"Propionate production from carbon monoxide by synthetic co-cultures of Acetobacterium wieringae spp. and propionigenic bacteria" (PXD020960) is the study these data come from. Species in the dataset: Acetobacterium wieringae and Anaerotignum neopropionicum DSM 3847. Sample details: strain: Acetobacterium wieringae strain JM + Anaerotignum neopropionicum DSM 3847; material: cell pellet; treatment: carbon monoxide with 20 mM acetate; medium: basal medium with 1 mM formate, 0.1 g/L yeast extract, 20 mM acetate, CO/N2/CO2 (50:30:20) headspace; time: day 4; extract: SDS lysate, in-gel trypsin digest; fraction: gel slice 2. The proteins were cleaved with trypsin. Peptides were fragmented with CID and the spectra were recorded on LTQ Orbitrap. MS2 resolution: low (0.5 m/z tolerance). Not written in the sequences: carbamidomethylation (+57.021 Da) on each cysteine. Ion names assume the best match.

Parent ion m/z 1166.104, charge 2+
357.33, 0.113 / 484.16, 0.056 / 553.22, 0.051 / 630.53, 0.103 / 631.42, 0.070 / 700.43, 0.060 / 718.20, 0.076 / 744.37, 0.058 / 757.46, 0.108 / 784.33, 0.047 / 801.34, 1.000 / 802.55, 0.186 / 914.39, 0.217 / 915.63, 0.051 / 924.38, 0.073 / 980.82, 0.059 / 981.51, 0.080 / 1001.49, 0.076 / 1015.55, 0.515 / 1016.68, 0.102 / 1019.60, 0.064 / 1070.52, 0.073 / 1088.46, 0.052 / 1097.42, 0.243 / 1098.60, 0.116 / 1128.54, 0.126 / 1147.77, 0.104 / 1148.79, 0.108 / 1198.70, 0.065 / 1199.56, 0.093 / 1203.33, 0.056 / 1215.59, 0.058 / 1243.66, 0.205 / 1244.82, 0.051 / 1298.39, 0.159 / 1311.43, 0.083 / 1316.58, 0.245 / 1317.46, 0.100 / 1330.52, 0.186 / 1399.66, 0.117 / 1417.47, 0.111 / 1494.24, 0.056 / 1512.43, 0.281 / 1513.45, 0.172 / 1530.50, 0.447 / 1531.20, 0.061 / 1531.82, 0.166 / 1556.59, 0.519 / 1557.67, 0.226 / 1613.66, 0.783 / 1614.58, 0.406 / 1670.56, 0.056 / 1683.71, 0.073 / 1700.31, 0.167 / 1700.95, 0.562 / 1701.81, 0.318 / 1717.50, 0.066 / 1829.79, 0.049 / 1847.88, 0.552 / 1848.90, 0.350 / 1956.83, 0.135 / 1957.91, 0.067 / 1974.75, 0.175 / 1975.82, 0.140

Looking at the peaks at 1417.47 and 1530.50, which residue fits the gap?
The peaks are 113.03 apart, matching leucine or isoleucine (L/I) with residue mass 113.08.

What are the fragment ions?
357.33 (y3), 484.16 (b5), 630.53 (y5), 700.43 (b7-H2O), 718.20 (b7), 744.37 (y6), 757.46 (b8-H2O), 784.33 (y7-NH3), 801.34 (y7), 914.39 (y8), 924.38 (y17++), 980.82 (y18++), 1001.49 (b10), 1015.55 (y9), 1016.68 (y9 isotope), 1070.52 (b11-H2O), 1088.46 (b11), 1128.54 (y10), 1203.33 (b12), 1243.66 (y11), 1244.82 (y11 isotope), 1298.39 (b13-H2O), 1316.58 (b13), 1317.46 (b13 isotope), 1330.52 (y12), 1399.66 (b14-H2O), 1417.47 (b14), 1530.50 (b15), 1556.59 (y14), 1557.67 (y14 isotope), 1613.66 (y15), 1614.58 (y15 isotope), 1700.95 (y16), 1829.79 (y17-H2O), 1847.88 (y17), 1848.90 (y17 isotope), 1956.83 (b19-H2O), 1974.75 (b19), 1975.82 (b19 isotope)

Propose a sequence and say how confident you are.
1. VGDVIFSGPESDITIGNCLPLK [99%]